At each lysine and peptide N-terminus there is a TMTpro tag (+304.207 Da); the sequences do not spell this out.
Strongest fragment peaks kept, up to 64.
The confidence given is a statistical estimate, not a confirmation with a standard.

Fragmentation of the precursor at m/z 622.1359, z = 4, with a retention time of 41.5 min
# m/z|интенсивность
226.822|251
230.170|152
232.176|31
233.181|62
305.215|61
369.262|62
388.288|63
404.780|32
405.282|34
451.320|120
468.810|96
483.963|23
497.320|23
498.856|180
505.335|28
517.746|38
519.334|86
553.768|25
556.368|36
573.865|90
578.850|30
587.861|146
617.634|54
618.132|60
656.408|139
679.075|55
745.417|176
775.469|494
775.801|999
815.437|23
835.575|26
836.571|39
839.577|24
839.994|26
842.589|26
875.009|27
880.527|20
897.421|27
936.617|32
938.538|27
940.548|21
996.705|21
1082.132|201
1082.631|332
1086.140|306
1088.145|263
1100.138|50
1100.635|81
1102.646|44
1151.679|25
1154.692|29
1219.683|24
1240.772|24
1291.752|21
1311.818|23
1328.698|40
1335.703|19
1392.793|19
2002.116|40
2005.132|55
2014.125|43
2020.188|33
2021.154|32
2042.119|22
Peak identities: 305.22 = cleaved tag, 369.26 = b1^2, 404.78 = b2^2, 451.32 = y1, 468.81 = b3^2, 498.86 = y3^2, 519.33 = b4^2, 556.37 = y4^2, 587.86 = b5^2, 617.63 = parent-H2O^4, 656.41 = y6^2, 679.08 = b10^3, 745.42 = b8^2, 775.47 = y8^2, 875.01 = y10^2, 936.62 = b3, 996.71 = y3, 1240.77 = y5, 1311.82 = y6
Peptide matches:
  KAQTHAEDLKK	firm, 99%
Mods: only the fixed ones
Formula: C86[13C]28H193N21[15N]8O30
Error: -1.0 ppm
Intensity explained: 33%
Cleavages seen: 9 of 10
Protein's organism: Bdellovibrio bacteriovorus
Neutral mass: 2484.514 Da

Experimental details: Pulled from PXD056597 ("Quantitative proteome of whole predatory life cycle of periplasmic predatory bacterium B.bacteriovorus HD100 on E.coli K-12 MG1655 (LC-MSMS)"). Sample source (organism): Bdellovibrio bacteriovorus HD100. Recorded for this sample: strain: HD100 and K-12 MG1655; material: cell pellet; genotype: wild type; medium: Ca/HEPES buffer. The digestion used trypsin. Run on Orbitrap Fusion Lumos.